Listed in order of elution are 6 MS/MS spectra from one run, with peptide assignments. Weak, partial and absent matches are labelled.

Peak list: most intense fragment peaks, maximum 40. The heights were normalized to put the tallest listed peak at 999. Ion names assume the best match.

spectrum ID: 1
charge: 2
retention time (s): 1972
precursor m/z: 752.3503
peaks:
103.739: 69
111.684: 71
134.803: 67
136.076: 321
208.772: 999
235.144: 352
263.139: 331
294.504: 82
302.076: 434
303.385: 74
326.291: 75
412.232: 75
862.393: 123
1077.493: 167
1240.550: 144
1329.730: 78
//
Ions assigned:
| m/z | ion |
|---|---|
| 136.076 | Y immonium |
| 235.144 | a2 |
| 263.139 | b2 |
| 412.232 | y3 |
| 862.393 | y7 |
| 1077.493 | y9 |
| 1240.550 | y10 |
Putative peptide: VYYSQTYGEHQK via the M+1 peak [90%]
Formula: C68H95N17O22
Bonds covered: 4 of 11
Protein: Endolytic murein transglycosylase (mltG, A0A3Q8C9C6)
Residues: 354-365

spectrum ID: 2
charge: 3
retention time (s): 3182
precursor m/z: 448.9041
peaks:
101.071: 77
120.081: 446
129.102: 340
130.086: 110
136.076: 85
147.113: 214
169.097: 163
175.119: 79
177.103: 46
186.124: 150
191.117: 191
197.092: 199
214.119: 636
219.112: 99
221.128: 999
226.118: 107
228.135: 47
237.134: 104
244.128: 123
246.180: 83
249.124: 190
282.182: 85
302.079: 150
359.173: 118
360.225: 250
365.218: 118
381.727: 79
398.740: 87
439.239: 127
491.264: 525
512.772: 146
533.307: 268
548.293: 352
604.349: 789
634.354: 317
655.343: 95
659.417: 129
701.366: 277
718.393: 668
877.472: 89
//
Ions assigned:
| m/z | ion |
|---|---|
| 120.081 | F immonium |
| 175.119 | y1 |
| 221.128 | a2 |
| 249.124 | b2 |
| 381.727 | y7^2 |
| 439.239 | y8^2 |
| 512.772 | y9^2 |
| 533.307 | y5 |
| 548.293 | y10^2 |
| 634.354 | y6 |
| 877.472 | y8 |
Putative peptide: TFAFDKTGTVTR via the M+1 peak [99%]
Formula: C60H94N16O19
Bonds covered: 7 of 11
Protein: Cd(2+)-exporting ATPase (BSQ50_11965, A0A3Q8CE83)
Residues: 300-311

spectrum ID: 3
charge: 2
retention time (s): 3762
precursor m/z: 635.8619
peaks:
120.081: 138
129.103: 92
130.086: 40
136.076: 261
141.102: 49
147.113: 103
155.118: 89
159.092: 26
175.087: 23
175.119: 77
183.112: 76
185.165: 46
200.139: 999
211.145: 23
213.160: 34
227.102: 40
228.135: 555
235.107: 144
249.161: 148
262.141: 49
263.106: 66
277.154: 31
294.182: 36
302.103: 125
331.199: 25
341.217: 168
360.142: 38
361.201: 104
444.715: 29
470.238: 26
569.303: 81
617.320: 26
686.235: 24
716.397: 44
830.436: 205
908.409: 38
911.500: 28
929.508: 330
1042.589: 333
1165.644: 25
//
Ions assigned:
| m/z | ion |
|---|---|
| 129.103 | y1-H2O |
| 130.086 | y1-NH3 |
| 147.113 | y1 |
| 185.165 | internal-IV-CO |
| 200.139 | a2 |
| 213.160 | internal-IV |
| 228.135 | b2 |
| 262.141 | y2 |
| 341.217 | b3 |
| 470.238 | internal-NNQL |
| 716.397 | y6 |
| 830.436 | y7 |
| 911.500 | y8-H2O |
| 929.508 | y8 |
| 1042.589 | y9 |
Putative peptide: NIIVNNQLVDK via the M+1 peak [99%]
Formula: C55H96N16O18
Bonds covered: 6 of 10
Protein: Alanine--tRNA ligase (alaS, A0A3Q8CX99)
Residues: 475-485

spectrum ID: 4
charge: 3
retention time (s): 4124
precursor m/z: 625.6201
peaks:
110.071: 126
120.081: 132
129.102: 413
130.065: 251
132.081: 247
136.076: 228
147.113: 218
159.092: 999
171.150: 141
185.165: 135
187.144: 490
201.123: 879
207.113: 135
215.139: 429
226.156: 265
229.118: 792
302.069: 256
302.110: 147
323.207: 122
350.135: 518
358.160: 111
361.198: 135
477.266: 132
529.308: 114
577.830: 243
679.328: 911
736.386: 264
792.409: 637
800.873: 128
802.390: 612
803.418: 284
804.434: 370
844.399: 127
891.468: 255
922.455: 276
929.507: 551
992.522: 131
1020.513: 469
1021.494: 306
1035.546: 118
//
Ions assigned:
| m/z | ion |
|---|---|
| 129.102 | y1-H2O |
| 136.076 | Y immonium |
| 147.113 | y1 |
| 159.092 | W immonium |
| 477.266 | y4 |
| 679.328 | y6 |
| 792.409 | y7 |
| 800.873 | y14^2 |
| 844.399 | y15^2 |
| 992.522 | y9 |
Putative peptide: WSNSEYDSLISDSKDK via the M+1 peak [90%]
Formula: C80H120N20O32
Bonds covered: 7 of 15
Protein: Peptide ABC transporter substrate-binding protein (BSQ49_11180, A0A3S6QWT5)
Residues: 464-479

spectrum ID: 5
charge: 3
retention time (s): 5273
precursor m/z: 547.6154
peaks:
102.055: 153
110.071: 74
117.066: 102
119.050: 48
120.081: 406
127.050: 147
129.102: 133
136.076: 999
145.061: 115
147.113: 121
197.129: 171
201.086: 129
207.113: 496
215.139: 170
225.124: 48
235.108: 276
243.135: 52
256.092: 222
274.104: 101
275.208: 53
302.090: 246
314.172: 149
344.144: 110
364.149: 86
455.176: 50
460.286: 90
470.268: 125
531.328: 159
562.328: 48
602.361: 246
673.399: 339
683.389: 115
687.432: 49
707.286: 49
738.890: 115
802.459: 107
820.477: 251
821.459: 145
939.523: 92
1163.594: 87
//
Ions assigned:
| m/z | ion |
|---|---|
| 102.055 | E immonium |
| 120.081 | F immonium |
| 129.102 | y1-H2O |
| 136.076 | Y immonium |
| 147.113 | y1 |
| 201.086 | internal-AE |
| 207.113 | a2 |
| 215.139 | internal-EI-CO |
| 225.124 | internal-EI-H2O |
| 235.108 | b2 |
| 243.135 | internal-EI |
| 275.208 | y2 |
| 314.172 | internal-AEI |
| 344.144 | internal-IDD |
| 364.149 | b3 |
| 460.286 | y4 |
| 531.328 | y5 |
| 602.361 | y6 |
| 673.399 | y7 |
| 707.286 | b6 |
| 738.890 | y14^2 |
| 820.477 | y8 |
| 1163.594 | y11 |
Putative peptide: YAEIDDLFAAAANKK via the M+1 peak [99%]
Formula: C74H114N18O24
Bonds covered: 12 of 14
Protein: 23S rRNA (Guanosine(2251)-2'-O)-methyltransferase RlmB (BSQ49_02785, A0A3S6QN15)
Residues: 84-98

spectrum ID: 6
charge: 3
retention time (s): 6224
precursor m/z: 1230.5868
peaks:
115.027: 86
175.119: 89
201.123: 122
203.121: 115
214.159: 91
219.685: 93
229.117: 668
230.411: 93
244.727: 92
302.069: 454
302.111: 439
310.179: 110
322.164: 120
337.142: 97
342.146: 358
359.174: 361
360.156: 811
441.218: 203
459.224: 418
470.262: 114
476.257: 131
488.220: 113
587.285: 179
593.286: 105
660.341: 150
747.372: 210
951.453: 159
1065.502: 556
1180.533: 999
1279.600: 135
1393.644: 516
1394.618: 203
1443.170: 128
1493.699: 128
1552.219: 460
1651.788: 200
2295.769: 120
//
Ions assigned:
| m/z | ion |
|---|---|
| 175.119 | y1 |
| 201.123 | a2 |
| 229.117 | b2 |
| 322.164 | y7-NH3^2 |
| 342.146 | b3-H2O |
| 359.174 | internal-MVQ |
| 360.156 | b3 |
| 441.218 | b4-H2O |
| 459.224 | b4 |
| 587.285 | b5 |
| 660.341 | y7 |
| 747.372 | y8 |
| 951.453 | y10 |
| 1065.502 | y12 |
| 1180.533 | y13 |
| 1279.600 | y14 |
| 1394.618 | y15 |
| 1493.699 | y16 |
| 1552.219 | y30^2 |
Putative peptide: EVMVQPFDVTETKDSYDVLVN(+0.98)VDGGGFSGQAGATR [70%]; else EVMVQPFDVTETKDSYDVLVNVDGGGFSGQAGATR via the M+1 peak [20%]
A deamidated peptide is hard to tell from a heavier isotope of the unmodified one.
Protein: Small ribosomal subunit protein uS9 (rpsI, A0A3Q8CX02)
Residues: 46-80

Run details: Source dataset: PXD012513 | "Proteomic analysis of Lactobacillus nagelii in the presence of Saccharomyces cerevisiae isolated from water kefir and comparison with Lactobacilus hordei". Conditions of this sample: organism: Liquorilactobacillus hordei; strain: TMW 1.1822; material: whole culture cells; treatment: none (single culture); time: 10 hour; medium: water kefir medium. Proteolytic enzyme: trypsin. Instrument = Q Exactive HF; fragmentation = HCD.